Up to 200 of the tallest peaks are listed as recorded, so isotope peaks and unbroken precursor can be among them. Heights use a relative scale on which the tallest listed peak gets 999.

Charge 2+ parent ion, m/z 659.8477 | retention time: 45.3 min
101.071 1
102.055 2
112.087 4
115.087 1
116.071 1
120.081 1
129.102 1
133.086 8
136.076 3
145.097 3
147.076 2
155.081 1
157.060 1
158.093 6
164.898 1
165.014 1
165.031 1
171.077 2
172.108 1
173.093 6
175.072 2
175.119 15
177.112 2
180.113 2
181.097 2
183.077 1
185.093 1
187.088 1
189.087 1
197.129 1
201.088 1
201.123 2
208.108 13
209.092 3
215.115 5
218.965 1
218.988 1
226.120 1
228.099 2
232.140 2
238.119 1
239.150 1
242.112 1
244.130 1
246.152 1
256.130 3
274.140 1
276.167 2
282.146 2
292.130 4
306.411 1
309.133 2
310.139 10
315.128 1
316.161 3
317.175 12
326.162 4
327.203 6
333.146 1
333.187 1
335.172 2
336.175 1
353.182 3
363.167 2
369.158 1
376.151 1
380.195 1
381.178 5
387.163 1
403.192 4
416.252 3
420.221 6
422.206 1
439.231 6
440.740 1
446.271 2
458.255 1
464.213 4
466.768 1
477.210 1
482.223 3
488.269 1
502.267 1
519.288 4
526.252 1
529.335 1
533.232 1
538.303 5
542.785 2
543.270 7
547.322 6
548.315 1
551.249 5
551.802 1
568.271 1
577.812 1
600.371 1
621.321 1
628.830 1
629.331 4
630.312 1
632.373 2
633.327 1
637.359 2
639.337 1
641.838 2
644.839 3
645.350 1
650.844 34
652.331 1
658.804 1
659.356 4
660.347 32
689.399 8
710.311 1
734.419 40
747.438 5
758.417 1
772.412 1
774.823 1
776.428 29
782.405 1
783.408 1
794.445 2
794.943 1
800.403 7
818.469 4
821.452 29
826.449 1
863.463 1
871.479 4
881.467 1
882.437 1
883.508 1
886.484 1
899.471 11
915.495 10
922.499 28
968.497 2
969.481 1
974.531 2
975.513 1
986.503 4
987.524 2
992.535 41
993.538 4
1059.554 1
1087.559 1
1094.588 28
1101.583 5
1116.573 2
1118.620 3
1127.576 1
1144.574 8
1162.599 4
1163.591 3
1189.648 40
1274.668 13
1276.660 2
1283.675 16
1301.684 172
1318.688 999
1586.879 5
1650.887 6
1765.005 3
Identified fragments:
175.119 → y1
232.140 → y2
333.187 → y3
420.221 → y4
519.288 → y5
632.373 → y6
689.399 → y7
776.428 → y8
466.768 → y9++
1118.620 → y10
1189.648 → y11
201.088 → b2
387.163 → b3
543.270 → b4
800.403 → b7
899.471 → b8
986.503 → b9
1087.559 → b10
1144.574 → b11
158.093 → y1-NH3
215.115 → y2-NH3
316.161 → y3-NH3
403.192 → y4-NH3
502.267 → y5-NH3
758.417 → y8-H2O
915.495 → y9-NH3
458.255 → y9-NH3++
1101.583 → y10-NH3
183.077 → b2-H2O
369.158 → b3-H2O
782.405 → b7-H2O
881.467 → b8-H2O
882.437 → b8-NH3
968.497 → b9-H2O
969.481 → b9-NH3
102.055 → a1
173.093 → a2
772.412 → a7
871.479 → a8
1059.554 → a10
1116.573 → a11
650.844 → parent-H2O++
1318.688 → parent
112.087 → imm R-NH3
783.408 → b7-H2O M+1
Rank 1: EAWRSGLVSTGR
ID confidence: high, 90%
Mods: none | Elemental formula: C56H91N19O18 | Theoretical neutral mass: 1317.6789 Da | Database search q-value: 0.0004 | Protein match: Protocadherin gamma-C3 (PCDHGC3, Q9UN70) | Position in protein: 4-15 | Neutral mass: 1317.681 Da | Residues the ladder does not order: none

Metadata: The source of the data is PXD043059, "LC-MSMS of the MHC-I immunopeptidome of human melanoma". Sampled organism(s): Homo sapiens. The sample: extract: MHC class I immunoprecipitated peptides. There was no protease digestion in this experiment. Spectrometer: orbitrap.